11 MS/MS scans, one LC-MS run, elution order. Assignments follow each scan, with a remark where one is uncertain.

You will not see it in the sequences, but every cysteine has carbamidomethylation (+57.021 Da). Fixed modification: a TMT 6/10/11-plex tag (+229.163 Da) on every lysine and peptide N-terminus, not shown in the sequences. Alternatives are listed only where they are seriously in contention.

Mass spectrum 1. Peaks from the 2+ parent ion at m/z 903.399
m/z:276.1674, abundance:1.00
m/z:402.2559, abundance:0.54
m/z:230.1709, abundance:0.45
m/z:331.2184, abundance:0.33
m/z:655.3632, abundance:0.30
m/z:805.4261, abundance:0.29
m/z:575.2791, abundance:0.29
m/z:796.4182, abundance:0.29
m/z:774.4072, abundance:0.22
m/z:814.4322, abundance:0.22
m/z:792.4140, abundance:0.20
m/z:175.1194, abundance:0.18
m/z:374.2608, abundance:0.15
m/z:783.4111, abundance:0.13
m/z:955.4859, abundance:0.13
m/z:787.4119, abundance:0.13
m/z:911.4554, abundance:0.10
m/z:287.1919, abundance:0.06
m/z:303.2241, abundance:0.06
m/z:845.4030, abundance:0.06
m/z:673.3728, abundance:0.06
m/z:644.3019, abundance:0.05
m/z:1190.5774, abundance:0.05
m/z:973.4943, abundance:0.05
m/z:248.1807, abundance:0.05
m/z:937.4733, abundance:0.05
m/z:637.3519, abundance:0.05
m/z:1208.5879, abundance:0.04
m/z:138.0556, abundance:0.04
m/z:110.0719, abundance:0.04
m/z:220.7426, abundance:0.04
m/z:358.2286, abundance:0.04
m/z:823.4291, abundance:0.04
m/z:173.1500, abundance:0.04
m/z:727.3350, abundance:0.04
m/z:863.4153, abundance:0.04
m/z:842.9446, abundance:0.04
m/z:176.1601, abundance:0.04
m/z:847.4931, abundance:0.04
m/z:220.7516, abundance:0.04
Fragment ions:
ion	m/z
y1 +R	175.1194
y2 +T	276.1674
y5 +PSD	575.2791
b1 +T	331.2184
b2 +A	402.2559
y6-H3PO4	644.3019
y9-H3PO4	955.4859
b5-H3PO4	655.3632
a1	303.2241
a2	374.2608
intact tag	230.1709
Proposed sequence: TAPSS[+79.9663]PLTS[+79.9663]PSDTR [moderate, 70%]; or TAPS[+79.9663]SPLTS[+79.9663]PSDTR [very low, 15%]; or TAPSSPLT[+79.9663]S[+79.9663]PSDTR [very low, 10%]

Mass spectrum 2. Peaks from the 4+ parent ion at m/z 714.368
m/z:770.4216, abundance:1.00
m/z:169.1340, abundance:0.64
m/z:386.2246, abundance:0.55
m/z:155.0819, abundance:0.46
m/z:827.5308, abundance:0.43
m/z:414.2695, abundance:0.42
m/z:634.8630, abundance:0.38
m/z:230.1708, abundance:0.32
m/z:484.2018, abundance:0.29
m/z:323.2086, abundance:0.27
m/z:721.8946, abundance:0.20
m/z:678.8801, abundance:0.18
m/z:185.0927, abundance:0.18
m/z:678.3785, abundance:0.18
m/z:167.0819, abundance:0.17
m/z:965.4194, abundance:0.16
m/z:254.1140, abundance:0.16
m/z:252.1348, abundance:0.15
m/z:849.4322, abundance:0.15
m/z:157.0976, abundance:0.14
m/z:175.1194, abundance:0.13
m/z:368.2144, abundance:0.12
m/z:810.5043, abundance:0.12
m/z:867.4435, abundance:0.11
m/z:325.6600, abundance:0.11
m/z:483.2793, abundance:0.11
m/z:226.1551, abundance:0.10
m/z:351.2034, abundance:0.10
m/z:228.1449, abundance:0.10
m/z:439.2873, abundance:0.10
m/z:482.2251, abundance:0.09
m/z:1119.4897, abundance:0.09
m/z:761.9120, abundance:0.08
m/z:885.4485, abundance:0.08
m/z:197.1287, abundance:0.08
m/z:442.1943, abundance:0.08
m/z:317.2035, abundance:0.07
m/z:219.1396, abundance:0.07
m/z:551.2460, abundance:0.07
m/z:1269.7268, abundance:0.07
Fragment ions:
ion	m/z
y1 +R	175.1194
y5	827.5308
y5²⁺	414.2695
y9²⁺	634.8630
y10²⁺ +S	678.3785
y11²⁺ +S	721.8946
y12²⁺ +P	770.4216
b1 +S	317.2035
b2 +S[+79.9663]	484.2018
b7	965.4194
b9 +PG	1119.4897
y5-NH3	810.5043
y12-NH3²⁺	761.9120
b2-H3PO4	386.2246
b3-H3PO4	483.2793
b7-H3PO4	867.4435
internal PG	155.0819
internal PS-CO	157.0976
internal PS-H2O	167.0819
internal PV-CO	169.1340
internal PS	185.0927
internal PV	197.1287
internal PGP	252.1348
internal PGPV	351.2034
internal PSQE	442.1943
internal PPATD	482.2251
intact tag	230.1708
y10²⁺ iso1	678.8801
Proposed sequence: SS[+79.9663]PPATDPGPVPSSPSQEPPTKR [high, 95%]
Molecular formula: C115[13C]8H199N30[15N]2O43P

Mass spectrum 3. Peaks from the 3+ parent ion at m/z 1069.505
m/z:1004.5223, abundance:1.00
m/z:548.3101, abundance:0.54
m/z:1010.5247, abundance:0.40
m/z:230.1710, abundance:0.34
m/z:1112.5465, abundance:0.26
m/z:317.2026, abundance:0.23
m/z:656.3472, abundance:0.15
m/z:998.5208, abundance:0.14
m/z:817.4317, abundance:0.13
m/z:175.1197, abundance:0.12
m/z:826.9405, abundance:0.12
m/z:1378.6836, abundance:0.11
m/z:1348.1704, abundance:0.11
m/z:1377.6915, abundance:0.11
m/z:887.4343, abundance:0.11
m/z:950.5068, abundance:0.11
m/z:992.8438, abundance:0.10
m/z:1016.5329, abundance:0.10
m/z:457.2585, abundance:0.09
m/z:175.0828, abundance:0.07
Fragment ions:
ion	m/z
y1 +R	175.1197
y5	656.3472
y8 +SGS	887.4343
y10 +PQ	1112.5465
b1 +S	317.2026
b6²⁺	457.2585
y13-H3PO4	1377.6915
b8-H3PO4²⁺	548.3101
b13-H3PO4²⁺	817.4317
intact tag	230.1710
y13-H3PO4 iso1	1378.6836
Proposed sequence: SPSQQRLS[+79.9663]PQGQQPVS[+79.9663]PQSGSPQQQR [high, 85%]; or none of these [very low, 15%]
Molecular formula: C123[13C]4H211N42[15N]O50P2

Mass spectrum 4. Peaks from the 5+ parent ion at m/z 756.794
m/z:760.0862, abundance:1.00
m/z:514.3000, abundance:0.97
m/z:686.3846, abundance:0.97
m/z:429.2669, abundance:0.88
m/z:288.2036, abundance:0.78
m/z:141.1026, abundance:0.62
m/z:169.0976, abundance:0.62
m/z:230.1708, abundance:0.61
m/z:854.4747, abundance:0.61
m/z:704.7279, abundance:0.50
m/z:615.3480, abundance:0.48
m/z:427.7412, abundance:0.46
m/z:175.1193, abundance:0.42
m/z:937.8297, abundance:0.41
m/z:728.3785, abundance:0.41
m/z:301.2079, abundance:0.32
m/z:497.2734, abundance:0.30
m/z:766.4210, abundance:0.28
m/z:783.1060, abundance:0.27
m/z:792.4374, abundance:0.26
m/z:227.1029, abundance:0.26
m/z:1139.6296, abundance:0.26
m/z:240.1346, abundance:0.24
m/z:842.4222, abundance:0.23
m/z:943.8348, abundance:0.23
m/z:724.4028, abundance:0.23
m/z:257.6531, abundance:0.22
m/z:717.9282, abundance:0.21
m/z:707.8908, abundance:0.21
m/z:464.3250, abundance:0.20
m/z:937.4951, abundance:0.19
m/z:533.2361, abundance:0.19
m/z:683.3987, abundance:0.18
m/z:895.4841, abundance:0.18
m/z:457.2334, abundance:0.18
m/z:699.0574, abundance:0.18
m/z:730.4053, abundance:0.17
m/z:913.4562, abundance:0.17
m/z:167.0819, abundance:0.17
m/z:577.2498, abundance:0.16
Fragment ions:
ion	m/z
y1 +R	175.1193
y2 +I	288.2036
y4 +PE	514.3000
y4²⁺	257.6531
y5 +T	615.3480
y6 +A	686.3846
y8 +PA	854.4747
y8²⁺	427.7412
b1 +A	301.2079
b2 +Q	429.2669
b5 +PSD	728.3785
b6 +N	842.4222
b7 +A	913.4562
b14³⁺	704.7279
y4-NH3	497.2734
b16-H3PO4²⁺	1139.6296
internal AP-CO	141.1026
internal AP	169.0976
internal PE	227.1029
internal PAA	240.1346
intact tag	230.1708
Proposed sequence: AQPSDNAPEKGNKSPS[+79.9663]PPPDGSPAATPEIR [very low, 35%]; or AQPSDNAPEKGNKSPSPPPDGS[+79.9663]PAATPEIR [very low, 30%]; or AQPSDNAPEKGNKS[+79.9663]PSPPPDGSPAATPEIR [very low, 25%]

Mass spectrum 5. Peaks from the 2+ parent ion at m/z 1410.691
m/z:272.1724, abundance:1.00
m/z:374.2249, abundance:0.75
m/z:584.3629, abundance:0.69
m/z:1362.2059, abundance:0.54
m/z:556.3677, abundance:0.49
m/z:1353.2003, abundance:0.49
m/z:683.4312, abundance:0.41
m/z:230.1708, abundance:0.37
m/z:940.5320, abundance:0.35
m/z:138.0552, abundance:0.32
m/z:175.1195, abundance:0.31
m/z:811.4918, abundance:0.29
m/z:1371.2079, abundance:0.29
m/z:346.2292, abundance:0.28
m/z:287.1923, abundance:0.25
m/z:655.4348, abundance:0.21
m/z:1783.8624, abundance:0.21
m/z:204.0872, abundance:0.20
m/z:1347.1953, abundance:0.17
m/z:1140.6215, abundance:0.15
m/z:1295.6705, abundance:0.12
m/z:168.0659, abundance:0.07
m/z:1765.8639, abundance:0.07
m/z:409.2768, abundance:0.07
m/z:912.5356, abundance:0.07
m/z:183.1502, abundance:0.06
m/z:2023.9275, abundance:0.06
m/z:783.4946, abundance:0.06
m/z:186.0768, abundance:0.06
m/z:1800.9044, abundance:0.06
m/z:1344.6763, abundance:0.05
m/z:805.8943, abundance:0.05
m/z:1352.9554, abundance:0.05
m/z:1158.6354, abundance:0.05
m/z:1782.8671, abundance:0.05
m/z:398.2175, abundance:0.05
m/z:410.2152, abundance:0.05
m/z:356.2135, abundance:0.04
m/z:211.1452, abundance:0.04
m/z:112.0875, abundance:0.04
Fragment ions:
ion	m/z
y1 +R	175.1195
y2 +P	272.1724
b1 +G	287.1923
b2 +S	374.2249
b4 +PI	584.3629
b5 +V	683.4312
b6 +Q	811.4918
b7 +E	940.5320
b10 +PEE	1295.6705
y8-H3PO4	1140.6215
y14-H3PO4	1782.8671
b2-H2O	356.2135
a2	346.2292
a4	556.3677
a5	655.4348
a6	783.4946
a7	912.5356
internal PI-CO	183.1502
internal PI	211.1452
Imm-R-NH3	112.0875
intact tag	230.1708
Proposed sequence: GSPIVQEPEEASEPKEESS[+79.9663]PR [moderate, 80%]; or GSPIVQEPEEAS[+79.9663]EPKEESSPR [very low, 10%]; or GSPIVQEPEEASEPKEES[+79.9663]SPR [very low, 5%]

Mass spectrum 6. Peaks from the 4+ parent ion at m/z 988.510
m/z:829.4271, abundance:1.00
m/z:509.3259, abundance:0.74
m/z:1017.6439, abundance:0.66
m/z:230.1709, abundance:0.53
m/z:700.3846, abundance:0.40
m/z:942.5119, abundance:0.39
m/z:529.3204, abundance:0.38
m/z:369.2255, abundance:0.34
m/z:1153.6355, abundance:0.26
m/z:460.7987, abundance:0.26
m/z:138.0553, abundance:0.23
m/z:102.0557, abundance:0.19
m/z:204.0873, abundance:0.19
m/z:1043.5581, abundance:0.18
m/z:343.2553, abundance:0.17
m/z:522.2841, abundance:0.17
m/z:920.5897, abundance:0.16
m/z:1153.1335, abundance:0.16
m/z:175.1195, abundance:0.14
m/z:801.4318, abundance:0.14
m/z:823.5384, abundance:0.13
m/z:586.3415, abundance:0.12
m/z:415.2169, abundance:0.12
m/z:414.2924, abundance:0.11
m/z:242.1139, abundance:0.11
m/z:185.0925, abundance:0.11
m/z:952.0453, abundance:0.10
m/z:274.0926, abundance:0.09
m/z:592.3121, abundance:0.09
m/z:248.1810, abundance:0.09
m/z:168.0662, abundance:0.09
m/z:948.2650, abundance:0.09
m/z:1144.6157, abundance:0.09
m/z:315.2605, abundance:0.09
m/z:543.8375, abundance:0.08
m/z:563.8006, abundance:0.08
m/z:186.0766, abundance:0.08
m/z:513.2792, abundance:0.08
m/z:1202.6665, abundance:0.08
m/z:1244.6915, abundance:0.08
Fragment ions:
ion	m/z
y1 +R	175.1195
y3 +PP	369.2255
y5 +PK	823.5384
y6 +P	920.5897
y6²⁺	460.7987
y7 +P	1017.6439
y7²⁺	509.3259
b1 +I	343.2553
b2 +A	414.2924
b3 +D	529.3204
b4 +G	586.3415
b5 +N	700.3846
b6 +E	829.4271
b7 +I	942.5119
b8 +T	1043.5581
b9 +T	1144.6157
y8-H3PO4²⁺	543.8375
y13-H3PO4²⁺	952.0453
y17-H3PO4²⁺	1153.1335
y18-H3PO4²⁺	1202.6665
a1	315.2605
a6	801.4318
Imm-E	102.0557
intact tag	230.1709
y17-H3PO4²⁺ iso1	1153.6355
Proposed sequence: IADGNEITTGTM[+15.9949]VSSIDSEKQDS[+79.9663]PPPKPPR [high, 95%]
Molecular formula: C157[13C]12H280N40[15N]3O60PS

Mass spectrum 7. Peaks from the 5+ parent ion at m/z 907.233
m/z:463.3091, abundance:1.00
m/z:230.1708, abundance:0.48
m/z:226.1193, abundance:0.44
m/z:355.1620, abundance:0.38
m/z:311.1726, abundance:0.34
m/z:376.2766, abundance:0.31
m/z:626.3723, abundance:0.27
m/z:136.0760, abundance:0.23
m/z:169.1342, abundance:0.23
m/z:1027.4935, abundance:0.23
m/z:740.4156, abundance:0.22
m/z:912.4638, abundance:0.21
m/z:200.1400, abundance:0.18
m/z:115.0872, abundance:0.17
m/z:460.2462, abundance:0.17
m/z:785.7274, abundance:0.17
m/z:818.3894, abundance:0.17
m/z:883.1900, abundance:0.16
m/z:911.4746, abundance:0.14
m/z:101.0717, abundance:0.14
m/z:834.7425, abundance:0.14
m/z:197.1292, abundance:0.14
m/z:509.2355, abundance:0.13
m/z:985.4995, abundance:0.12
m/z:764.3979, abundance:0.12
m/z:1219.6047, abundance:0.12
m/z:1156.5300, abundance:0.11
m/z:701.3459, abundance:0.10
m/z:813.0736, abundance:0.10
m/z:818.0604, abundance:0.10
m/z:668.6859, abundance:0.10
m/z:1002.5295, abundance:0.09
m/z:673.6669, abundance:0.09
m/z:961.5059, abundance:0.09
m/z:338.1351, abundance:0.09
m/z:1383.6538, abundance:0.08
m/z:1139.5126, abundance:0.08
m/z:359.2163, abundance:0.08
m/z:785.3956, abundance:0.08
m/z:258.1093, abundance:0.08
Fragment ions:
ion	m/z
y1 +K	376.2766
y2 +S	463.3091
y3 +Y	626.3723
y4 +N	740.4156
y6 +GD	912.4638
y7 +D	1027.4935
y8 +E	1156.5300
y10 +NI	1383.6538
b6²⁺	509.2355
b13³⁺	673.6669
b17³⁺	818.0604
y8-NH3	1139.5126
b4-H3PO4²⁺	359.2163
b6-H3PO4²⁺	460.2462
b12-H3PO4²⁺	911.4746
internal PV-CO	169.1342
internal PV	197.1292
internal PQ	226.1193
internal QE	258.1093
internal PVN	311.1726
internal PQE	355.1620
Imm-Q	101.0717
Imm-Y	136.0760
intact tag	230.1708
b17³⁺ iso1	818.3894
Proposed sequence: RYVS[+79.9663]SDGTEKEEVTM[+15.9949]QGM[+15.9949]PQEPVNIEDGDNYSK [high, 85%]; or none of these [very low, 15%]
Molecular formula: C179[13C]12H303N45[15N]3O72PS2

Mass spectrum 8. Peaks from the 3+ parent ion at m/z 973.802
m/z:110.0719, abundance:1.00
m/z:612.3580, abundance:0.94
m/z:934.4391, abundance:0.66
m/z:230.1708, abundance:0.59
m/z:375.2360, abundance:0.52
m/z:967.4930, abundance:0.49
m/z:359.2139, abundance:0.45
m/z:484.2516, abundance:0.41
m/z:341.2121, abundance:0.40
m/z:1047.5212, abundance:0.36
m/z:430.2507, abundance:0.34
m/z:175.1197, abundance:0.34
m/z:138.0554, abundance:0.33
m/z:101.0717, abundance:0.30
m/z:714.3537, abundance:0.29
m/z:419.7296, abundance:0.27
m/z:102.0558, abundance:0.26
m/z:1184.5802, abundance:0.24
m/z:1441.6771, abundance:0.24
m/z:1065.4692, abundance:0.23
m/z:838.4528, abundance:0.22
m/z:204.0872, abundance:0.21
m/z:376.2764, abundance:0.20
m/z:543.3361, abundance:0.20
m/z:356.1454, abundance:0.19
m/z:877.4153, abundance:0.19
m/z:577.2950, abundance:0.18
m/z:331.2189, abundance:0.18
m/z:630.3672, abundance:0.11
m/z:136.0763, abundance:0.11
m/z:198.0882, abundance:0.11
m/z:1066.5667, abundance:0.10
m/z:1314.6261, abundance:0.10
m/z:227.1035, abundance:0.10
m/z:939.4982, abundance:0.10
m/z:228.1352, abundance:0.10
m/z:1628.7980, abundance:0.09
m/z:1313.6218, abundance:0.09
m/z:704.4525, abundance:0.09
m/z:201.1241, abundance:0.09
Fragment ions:
ion	m/z
y1 +R	175.1197
y3 +SL	375.2360
y5 +SD	577.2950
y6 +H	714.3537
y7 +Y	877.4153
y8 +G	934.4391
y9 +L	1047.5212
y10 +H	1184.5802
y11 +E	1313.6218
y12 +Q	1441.6771
b1 +E	359.2139
b2 +A	430.2507
b3 +L	543.3361
b7	1065.4692
b4-H3PO4	612.3580
b6-H3PO4	838.4528
b7-H3PO4	967.4930
b8-H3PO4	1066.5667
a1	331.2189
internal SL	201.1241
internal PE	227.1035
internal VQ	228.1352
internal PEE	356.1454
Imm-Q	101.0717
Imm-E	102.0558
Imm-H	110.0719
Imm-Y	136.0763
intact tag	230.1708
y11 iso1	1314.6261
Proposed sequence: EALS[+79.9663]PEEVQSVQEHLGYHSDSLR [very high, 99%]
Molecular formula: C119[13C]4H193N33[15N]O46P

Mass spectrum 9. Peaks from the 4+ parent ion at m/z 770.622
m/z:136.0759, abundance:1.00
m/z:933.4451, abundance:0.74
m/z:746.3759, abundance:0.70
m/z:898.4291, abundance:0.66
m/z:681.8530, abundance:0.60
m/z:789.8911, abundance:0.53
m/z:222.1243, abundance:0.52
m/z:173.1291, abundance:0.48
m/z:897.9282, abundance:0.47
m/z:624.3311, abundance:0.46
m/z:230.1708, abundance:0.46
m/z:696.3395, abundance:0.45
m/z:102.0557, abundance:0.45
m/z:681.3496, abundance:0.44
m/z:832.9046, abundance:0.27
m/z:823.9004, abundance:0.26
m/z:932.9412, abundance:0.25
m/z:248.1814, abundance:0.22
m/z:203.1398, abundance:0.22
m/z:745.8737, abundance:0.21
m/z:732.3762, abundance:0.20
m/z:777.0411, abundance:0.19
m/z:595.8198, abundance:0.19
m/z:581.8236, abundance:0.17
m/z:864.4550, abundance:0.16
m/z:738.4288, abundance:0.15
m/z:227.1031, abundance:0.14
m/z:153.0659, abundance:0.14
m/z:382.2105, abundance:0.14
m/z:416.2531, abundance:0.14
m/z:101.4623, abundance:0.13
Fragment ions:
ion	m/z
y2 +LA	203.1398
b3²⁺ +DKE	416.2531
b6²⁺ +ETE	595.8198
b7²⁺ +G	624.3311
b8²⁺ +N	681.3496
b9²⁺ +E	745.8737
b11²⁺ +SS	832.9046
b13²⁺ +EA	932.9412
b11-H2O²⁺	823.9004
internal PVNA	382.2105
Imm-E	102.0557
Imm-Y	136.0759
intact tag	230.1708
b8²⁺ iso1	681.8530
Proposed sequence: DKEETEGNESSEATSPVNAIY[+79.9663]SLA [low, 40%]; or DKEETEGNESSEATS[+79.9663]PVNAIYSLA [very low, 35%]; or DKEETEGNESSEAT[+79.9663]SPVNAIYSLA [very low, 5%]; or none of these [very low, 20%]

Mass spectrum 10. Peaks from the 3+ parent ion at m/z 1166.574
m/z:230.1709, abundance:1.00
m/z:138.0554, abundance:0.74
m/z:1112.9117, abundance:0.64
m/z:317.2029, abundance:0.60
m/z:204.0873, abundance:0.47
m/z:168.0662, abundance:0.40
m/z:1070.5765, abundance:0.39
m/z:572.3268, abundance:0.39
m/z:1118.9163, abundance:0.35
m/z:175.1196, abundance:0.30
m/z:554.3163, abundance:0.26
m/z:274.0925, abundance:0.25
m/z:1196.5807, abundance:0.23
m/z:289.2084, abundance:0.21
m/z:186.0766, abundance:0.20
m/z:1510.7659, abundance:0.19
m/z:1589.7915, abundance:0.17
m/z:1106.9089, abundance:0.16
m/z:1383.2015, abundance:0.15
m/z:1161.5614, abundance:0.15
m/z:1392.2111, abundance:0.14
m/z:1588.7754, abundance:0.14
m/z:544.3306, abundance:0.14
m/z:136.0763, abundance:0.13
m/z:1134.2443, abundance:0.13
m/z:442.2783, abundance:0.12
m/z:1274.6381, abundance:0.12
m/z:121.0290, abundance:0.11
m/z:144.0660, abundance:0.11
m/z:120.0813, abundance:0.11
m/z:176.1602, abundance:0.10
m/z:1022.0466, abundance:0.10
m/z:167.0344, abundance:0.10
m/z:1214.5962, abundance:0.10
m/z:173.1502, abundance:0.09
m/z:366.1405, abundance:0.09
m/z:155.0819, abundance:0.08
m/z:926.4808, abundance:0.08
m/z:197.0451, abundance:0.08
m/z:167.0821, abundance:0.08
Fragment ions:
ion	m/z
y1 +R	175.1196
y18²⁺	1214.5962
b1 +S	317.2029
b4 +PGT	572.3268
b8	926.4808
b26²⁺	1588.7754
y4-CH4SO	442.2783
y10-CH4SO	1161.5614
y11-CH4SO	1274.6381
b4-H2O	554.3163
b12-H3PO4	1196.5807
b23-H3PO4²⁺	1383.2015
a1	289.2084
a4	544.3306
Imm-F	120.0813
intact tag	230.1709
Proposed sequence: SPGTPAGEGSGS[+79.9663]PPKWQIGEQEFEALM[+15.9949]R [moderate, 70%]; or SPGTPAGEGS[+79.9663]GSPPKWQIGEQEFEALM[+15.9949]R [very low, 20%]

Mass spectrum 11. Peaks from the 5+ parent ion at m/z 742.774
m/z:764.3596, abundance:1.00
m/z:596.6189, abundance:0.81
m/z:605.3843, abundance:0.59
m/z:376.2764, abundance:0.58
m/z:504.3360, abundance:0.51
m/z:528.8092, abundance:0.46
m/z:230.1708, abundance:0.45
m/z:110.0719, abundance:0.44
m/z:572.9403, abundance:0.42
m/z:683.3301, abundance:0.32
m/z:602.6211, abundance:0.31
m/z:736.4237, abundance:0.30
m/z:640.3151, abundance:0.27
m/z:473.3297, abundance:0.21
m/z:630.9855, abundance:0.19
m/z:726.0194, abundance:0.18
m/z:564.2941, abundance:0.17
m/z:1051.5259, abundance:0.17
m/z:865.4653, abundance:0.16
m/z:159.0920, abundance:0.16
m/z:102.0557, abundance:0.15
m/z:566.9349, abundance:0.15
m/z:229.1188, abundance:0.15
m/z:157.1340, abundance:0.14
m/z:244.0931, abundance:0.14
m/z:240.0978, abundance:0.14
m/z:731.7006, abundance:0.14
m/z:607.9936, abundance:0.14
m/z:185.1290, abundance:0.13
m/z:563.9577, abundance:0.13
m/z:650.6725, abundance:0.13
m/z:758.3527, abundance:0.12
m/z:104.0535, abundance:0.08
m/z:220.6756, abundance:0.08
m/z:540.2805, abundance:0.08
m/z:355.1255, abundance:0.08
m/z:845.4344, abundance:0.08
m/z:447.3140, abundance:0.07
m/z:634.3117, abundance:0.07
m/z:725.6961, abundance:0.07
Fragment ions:
ion	m/z
y1 +K	376.2764
y2 +Q	504.3360
y3 +T	605.3843
y4 +M	736.4237
y5 +E	865.4653
y7 +DA	1051.5259
b13³⁺	602.6211
b14³⁺ +I	640.3151
b15³⁺ +E	683.3301
b16³⁺ +Q	726.0194
b17³⁺ +D	764.3596
b6-H3PO4²⁺	528.8092
internal AI-CO	157.1340
internal AI	185.1290
internal DL	229.1188
internal QD	244.0931
Imm-E	102.0557
Imm-M	104.0535
Imm-H	110.0719
intact tag	230.1708
Proposed sequence: KSEPSS[+79.9663]PDHGSSAIEQDLAALDAEMTQK [moderate, 65%]; or KSEPS[+79.9663]SPDHGSSAIEQDLAALDAEMTQK [very low, 15%]; or KS[+79.9663]EPSSPDHGSSAIEQDLAALDAEMTQK [very low, 10%]

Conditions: Origin (species): Mus musculus. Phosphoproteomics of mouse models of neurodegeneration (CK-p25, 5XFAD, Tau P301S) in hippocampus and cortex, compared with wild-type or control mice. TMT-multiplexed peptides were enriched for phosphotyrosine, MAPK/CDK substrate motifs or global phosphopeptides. The sample: method: TMT labelled, phosphopeptide enrichment, LC-MS/MS. Proteolysis was carried out with trypsin. Fragmentation method: HCD.